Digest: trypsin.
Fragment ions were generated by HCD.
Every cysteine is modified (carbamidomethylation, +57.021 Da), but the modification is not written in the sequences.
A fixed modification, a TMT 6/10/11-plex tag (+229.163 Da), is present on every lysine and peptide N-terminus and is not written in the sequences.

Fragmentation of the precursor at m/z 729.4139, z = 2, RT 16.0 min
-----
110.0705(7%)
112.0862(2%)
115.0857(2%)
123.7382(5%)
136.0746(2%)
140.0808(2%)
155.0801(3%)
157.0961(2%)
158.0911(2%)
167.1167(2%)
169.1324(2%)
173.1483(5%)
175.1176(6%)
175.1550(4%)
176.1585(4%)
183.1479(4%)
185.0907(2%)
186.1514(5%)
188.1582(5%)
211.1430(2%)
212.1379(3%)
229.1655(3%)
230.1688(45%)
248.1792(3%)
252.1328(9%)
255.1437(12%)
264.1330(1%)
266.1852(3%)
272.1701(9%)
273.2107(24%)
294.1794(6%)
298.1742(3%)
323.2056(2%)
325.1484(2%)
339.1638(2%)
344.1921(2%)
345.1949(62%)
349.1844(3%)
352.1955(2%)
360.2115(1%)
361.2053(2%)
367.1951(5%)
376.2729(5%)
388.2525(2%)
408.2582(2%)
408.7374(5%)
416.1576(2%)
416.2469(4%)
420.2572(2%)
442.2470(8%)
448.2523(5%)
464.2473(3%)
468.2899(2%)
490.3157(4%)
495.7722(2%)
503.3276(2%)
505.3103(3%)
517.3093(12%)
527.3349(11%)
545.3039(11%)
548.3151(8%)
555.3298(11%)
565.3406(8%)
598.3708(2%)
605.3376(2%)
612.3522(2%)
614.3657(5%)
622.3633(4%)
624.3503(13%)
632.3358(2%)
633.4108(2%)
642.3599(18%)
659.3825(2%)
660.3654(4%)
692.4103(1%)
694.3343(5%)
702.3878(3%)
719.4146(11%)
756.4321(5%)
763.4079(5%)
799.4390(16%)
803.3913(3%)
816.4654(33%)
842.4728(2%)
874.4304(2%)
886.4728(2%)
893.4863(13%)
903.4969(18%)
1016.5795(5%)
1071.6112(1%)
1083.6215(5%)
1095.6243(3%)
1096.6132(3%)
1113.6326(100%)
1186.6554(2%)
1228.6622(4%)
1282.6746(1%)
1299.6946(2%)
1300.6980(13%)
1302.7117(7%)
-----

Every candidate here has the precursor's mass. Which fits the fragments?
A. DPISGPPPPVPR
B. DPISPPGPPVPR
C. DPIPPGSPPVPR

Option B.

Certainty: very high, 99%
Peak assignments:
y1 175.1176
y2 272.1701
y4 468.2899
y5 565.3406
y6 622.3633
y7 719.4146
y7++ 360.2115
y8 816.4654
y8++ 408.7374
y9 903.4969
y10 1016.5795
y11 1113.6326
b1 345.1949
b2 442.2470
b3 555.3298
b4 642.3599
b7 893.4863
b10 1186.6554
y1-NH3 158.0911
y2-NH3 255.1437
y5-NH3 548.3151
y6-NH3 605.3376
y7-NH3 702.3878
y8-NH3 799.4390
y9-NH3 886.4728
y11-H2O 1095.6243
y11-NH3 1096.6132
b4-H2O 624.3503
a3 527.3349
a4 614.3657
int PG 155.0801
int SP-CO 157.0961
int PI-CO 183.1479
int SP 185.0907
int PI 211.1430
int PPG 252.1328
int PPV 294.1794
int PIS 298.1742
int SPPG 339.1638
int PPGP 349.1844
int PGPPV 448.2523
int PPGPPV 545.3039
immonium R-NH3 112.0862
intact tag 230.1688